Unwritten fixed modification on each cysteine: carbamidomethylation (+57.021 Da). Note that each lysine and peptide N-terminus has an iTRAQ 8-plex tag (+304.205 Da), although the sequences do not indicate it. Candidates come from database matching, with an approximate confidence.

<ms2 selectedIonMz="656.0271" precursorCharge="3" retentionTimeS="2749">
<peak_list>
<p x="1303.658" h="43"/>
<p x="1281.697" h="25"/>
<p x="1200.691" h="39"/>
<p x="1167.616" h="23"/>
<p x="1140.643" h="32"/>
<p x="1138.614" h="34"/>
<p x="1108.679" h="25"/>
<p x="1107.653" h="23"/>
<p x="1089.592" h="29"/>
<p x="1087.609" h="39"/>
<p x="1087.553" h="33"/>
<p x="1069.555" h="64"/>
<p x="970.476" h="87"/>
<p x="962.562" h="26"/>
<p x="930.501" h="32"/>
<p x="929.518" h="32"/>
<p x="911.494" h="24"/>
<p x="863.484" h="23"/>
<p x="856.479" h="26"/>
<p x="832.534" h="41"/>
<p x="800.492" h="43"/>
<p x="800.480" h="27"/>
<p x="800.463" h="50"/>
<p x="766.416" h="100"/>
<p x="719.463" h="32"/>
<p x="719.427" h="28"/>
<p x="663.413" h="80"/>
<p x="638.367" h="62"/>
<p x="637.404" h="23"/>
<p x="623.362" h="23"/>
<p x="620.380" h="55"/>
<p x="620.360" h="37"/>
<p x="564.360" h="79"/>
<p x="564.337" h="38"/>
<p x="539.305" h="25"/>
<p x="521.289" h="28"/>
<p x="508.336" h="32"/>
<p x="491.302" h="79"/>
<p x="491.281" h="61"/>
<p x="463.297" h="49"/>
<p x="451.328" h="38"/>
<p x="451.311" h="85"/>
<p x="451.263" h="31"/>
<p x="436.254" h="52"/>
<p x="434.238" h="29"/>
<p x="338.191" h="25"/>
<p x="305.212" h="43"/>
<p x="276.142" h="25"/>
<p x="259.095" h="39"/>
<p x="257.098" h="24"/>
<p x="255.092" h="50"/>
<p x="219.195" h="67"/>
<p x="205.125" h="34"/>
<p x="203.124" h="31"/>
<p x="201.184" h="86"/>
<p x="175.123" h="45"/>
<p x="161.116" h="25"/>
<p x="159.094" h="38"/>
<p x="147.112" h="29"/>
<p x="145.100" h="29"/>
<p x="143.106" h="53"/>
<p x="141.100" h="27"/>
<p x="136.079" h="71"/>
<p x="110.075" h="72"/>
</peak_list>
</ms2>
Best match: WFQLSAEHVLLYR
Certainty: 0.99
Mods: only the fixed ones
Error: -9.4 ppm
Intensity explained: 33%
Backbone bonds with an ion: 9 of 12
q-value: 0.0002
Observed mass: 1965.059 Da
Order taken from the database: S5-A6, L11-R13
Peak identities: 136.079 immonium Y, 159.094 immonium W, 305.212 whole tag, 434.238 y3-NH3, 451.263 y3, 463.297 a1, 491.302 b1, 564.360 y4, 620.360 b2-H2O, 638.367 b2, 663.413 y5, 766.416 b3, 800.480 y6, 911.494 y7-H2O, 929.518 y7, 1087.609 y9, 1200.691 y10, 1303.658 b8

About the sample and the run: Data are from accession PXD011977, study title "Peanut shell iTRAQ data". Organism of origin: Arachis hypogaea. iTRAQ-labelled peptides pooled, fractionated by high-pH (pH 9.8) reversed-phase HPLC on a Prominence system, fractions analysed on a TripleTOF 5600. Sample conditions: run type: fraction series; material: shell; extract: high-pH reversed-phase peptide fraction; itraq channels: mixed treatment conditions. The digest was prepared with trypsin. MS used: TripleTOF 5600.